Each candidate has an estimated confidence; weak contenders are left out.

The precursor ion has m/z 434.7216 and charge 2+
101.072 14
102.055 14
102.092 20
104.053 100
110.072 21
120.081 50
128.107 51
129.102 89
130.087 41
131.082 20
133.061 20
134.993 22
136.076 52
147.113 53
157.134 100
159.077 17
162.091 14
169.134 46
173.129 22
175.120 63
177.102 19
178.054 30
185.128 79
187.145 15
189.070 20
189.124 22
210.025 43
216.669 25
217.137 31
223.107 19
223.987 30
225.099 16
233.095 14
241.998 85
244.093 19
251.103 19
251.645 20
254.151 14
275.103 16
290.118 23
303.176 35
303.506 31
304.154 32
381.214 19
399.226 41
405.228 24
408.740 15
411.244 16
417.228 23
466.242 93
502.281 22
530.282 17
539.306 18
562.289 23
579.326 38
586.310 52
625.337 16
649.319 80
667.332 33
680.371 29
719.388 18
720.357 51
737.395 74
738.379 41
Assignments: 175.120 = y1 +R; 303.176 = y3 +GA; 466.242 = y4 +Y; 579.326 = y5 +L; 680.371 = y6 +T; 737.395 = y7 +G; 189.070 = b2 +MG; 290.118 = b3 +T; 719.388 = y7-H2O; 104.053 = imm. M; 136.076 = imm. Y
Match: MGTLYGAR (prob. 99%)
Molecular formula: C37H61N11O11S | Error: +1.6 ppm | Explained intensity: 24% | Protein: 5-methylthioadenosine/S-adenosylhomocysteine deaminase (mtaD, A0ABT6TFB0) | Precursor neutral mass: 867.429 Da

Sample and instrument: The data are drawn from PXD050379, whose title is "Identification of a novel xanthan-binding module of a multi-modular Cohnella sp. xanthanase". The sample originates from Cohnella sp. The sample: strain: 56 VKM B-36720; genome: JAZDQE000000000; material: culture supernatant (secretome); extract: in-gel tryptic digest. For digestion, trypsin was used. Acquisition details: instrument Q Exactive HF, fragmentation HCD.